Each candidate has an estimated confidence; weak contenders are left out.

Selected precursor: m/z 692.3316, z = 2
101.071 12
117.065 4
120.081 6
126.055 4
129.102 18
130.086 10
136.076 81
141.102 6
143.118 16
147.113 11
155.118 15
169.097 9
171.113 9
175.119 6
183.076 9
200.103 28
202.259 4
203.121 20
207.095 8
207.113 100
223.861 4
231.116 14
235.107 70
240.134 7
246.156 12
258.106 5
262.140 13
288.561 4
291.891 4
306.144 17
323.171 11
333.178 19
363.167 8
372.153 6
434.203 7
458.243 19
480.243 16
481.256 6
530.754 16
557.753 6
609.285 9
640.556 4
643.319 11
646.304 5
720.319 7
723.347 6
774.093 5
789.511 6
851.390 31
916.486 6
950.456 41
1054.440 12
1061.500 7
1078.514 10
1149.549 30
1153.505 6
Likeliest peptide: AYAQVNQEFADK
Est. probability: 99%
Mods: none
Chemical formula: C61H90N16O21
Calculated mass: 1382.6466 Da
Precursor mass error: +1.4 ppm
Explained intensity: 69%
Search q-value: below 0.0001
Neutral mass: 1382.649 Da
Residues the ladder does not order: A1-Y2, N6-Q7
Fragment matches:
* 101.071 = imm(Q)
* 120.081 = imm(F)
* 129.102 = y1-H2O+
* 130.086 = y1-NH3+
* 136.076 = imm(Y)
* 147.113 = y1+
* 200.103 = internal-AQ
* 207.113 = a2+
* 235.107 = b2+
* 258.106 = internal-QE
* 262.140 = y2+
* 306.144 = b3+
* 333.178 = y3+
* 363.167 = internal-YAQ
* 372.153 = internal-NQE
* 434.203 = b4+
* 480.243 = y4+
* 530.754 = y9-H2O++
* 609.285 = y5+
* 720.319 = y6-NH3+
* 851.390 = y7+
* 950.456 = y8+
* 1061.500 = y9-NH3+
* 1078.514 = y9+
* 1149.549 = y10+

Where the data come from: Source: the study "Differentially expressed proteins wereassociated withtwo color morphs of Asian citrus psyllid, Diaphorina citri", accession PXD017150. Species sampled: Diaphorina citri. Cleaved with trypsin. Mass spectrometer: Q Exactive.